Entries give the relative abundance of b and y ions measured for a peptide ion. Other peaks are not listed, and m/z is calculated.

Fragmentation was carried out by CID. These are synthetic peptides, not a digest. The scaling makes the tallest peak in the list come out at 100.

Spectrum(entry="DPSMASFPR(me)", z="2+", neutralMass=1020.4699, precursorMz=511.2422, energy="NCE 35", data={189.135: (2, "y1+"), 213.087: (7, "b2+"), 286.187: (18, "y2+"), 300.119: (15, "b3+"), 405.202: (10, "y7++"), 431.159: (16, "b4+"), 433.256: (22, "y3+"), 453.729: (13, "y8++"), 502.197: (92, "b5+"), 520.288: (59, "y4+"), 589.229: (12, "b6+"), 591.325: (100, "y5+"), 722.365: (22, "y6+"), 736.297: (7, "b7+"), 809.397: (17, "y7+"), 833.350: (1, "b8+")})

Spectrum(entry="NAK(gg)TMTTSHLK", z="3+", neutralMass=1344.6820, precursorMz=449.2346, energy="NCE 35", data={147.113: (2, "y1+"), 186.087: (10, "b2+"), 199.132: (1, "y3++"), 242.648: (2, "y4++"), 260.197: (4, "y2+"), 293.171: (10, "y5++"), 330.660: (4, "b5++"), 343.695: (20, "y6++"), 381.184: (6, "b6++"), 397.256: (6, "y3+"), 409.215: (14, "y7++"), 428.225: (25, "b3+"), 431.708: (57, "b7++"), 459.739: (19, "y8++"), 475.224: (2, "b8++"), 484.288: (15, "y4+"), 529.273: (4, "b4+"), 543.753: (7, "b9++"), 580.808: (100, "y9++"), 585.336: (31, "y5+"), 600.296: (4, "b10++"), 616.327: (47, "y10++"), 660.313: (4, "b5+"), 686.383: (33, "y6+"), 761.361: (1, "b6+"), 817.424: (3, "y7+"), 918.471: (1, "y8+")})

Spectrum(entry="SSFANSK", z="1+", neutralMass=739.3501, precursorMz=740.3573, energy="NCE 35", data={234.145: (14, "y2+"), 322.140: (24, "b3+"), 348.188: (74, "y3+"), 393.177: (40, "b4+"), 419.225: (67, "y4+"), 507.220: (33, "b5+"), 566.293: (100, "y5+"), 594.252: (57, "b6+"), 653.325: (12, "y6+")})

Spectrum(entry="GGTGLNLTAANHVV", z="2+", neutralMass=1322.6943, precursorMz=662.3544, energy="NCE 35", data={216.098: (2, "b3+"), 217.155: (2, "y2+"), 273.119: (2, "b4+"), 354.214: (12, "y3+"), 386.203: (10, "b5+"), 468.257: (19, "y4+"), 469.756: (2, "y9++"), 500.246: (7, "b6+"), 526.298: (2, "y10++"), 539.294: (51, "y5+"), 554.809: (27, "y11++"), 603.815: (54, "b13++"), 605.333: (16, "y12++"), 610.331: (64, "y6+"), 613.330: (26, "b7+"), 633.844: (3, "y13++"), 711.378: (100, "y7+"), 714.378: (10, "b8+"), 785.415: (11, "b9+"), 824.462: (48, "y8+"), 856.452: (9, "b10+"), 938.505: (75, "y9+"), 970.495: (7, "b11+"), 1051.589: (7, "y10+"), 1107.554: (8, "b12+"), 1108.611: (11, "y11+")})

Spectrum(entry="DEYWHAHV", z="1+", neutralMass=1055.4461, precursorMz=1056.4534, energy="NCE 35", data={408.140: (2, "b3+"), 463.241: (8, "y4+"), 594.219: (3, "b4+"), 649.320: (7, "y5+"), 731.278: (32, "b5+"), 802.315: (100, "b6+"), 812.384: (17, "y6+"), 939.374: (68, "b7+"), 941.426: (19, "y7+")})

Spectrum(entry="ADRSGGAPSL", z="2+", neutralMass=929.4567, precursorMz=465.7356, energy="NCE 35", data={219.134: (2, "y2+"), 316.187: (78, "y3+"), 343.172: (4, "b3+"), 356.672: (19, "b8++"), 387.224: (3, "y4+"), 400.188: (35, "b9++"), 430.204: (2, "b4+"), 444.245: (2, "y5+"), 544.247: (2, "b6+"), 588.299: (2, "y7+"), 615.284: (100, "b7+"), 744.400: (1, "y8+"), 799.369: (7, "b9+")})

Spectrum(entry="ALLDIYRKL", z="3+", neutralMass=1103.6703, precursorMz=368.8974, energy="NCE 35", data={185.128: (12, "b2+"), 346.726: (4, "y5++"), 404.240: (6, "y6++"), 460.782: (100, "y7++"), 517.324: (12, "y8++")})

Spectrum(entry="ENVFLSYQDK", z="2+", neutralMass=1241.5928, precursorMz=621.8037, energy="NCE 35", data={244.093: (6, "b2+"), 262.140: (4, "y2+"), 343.161: (8, "b3+"), 390.198: (6, "y3+"), 450.727: (2, "y7++"), 490.230: (4, "b4+"), 500.261: (3, "y8++"), 553.262: (23, "y4+"), 557.282: (3, "y9++"), 603.314: (16, "b5+"), 640.294: (100, "y5+"), 690.346: (3, "b6+"), 753.378: (48, "y6+"), 900.446: (51, "y7+"), 981.468: (2, "b8+"), 999.515: (10, "y8+"), 1096.495: (1, "b9+")})